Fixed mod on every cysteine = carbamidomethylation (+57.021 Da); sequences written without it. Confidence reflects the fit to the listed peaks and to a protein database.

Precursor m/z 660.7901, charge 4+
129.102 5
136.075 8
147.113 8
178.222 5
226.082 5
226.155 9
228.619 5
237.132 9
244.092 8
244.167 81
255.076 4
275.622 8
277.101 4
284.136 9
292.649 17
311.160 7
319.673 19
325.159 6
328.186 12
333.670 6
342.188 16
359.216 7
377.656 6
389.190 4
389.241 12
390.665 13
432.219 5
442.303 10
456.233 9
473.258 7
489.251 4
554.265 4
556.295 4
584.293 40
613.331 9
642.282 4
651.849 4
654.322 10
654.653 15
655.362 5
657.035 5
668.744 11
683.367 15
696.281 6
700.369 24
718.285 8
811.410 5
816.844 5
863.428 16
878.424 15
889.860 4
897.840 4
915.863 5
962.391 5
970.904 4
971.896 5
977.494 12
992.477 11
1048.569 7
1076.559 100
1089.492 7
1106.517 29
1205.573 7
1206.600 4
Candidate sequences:
  GRQNQVQDNENVVNEYSSHLEK plus an iron(III) ion in place of three protons (+52.911 Da), site not determined	high
Neutral mass: 2639.131 Da
Ion assignments: y1 147.11 | y3 389.24 | y5 613.33 | y6 700.37 | y7 863.43 | y7++ 432.22 | y8 992.48 | y9 1106.52 | y10 1205.57 | b3 342.19 | b4 456.23 | b4++ 228.62 | b5 584.29 | b5++ 292.65 | b6 683.37 | b7 811.41 | b11++ 668.74 | b12++ 718.29 | b16++ 970.90 | y1-H2O 129.10 | y9-NH3 1089.49 | b3-NH3 325.16 | b5-NH3++ 284.14 | b6-NH3++ 333.67 | b16-NH3++ 962.39 | a5 556.30 | a6 655.36 | imm. Y 136.08

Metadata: Protease used: trypsin. Fragmentation: HCD; instrument: Orbitrap Fusion Lumos.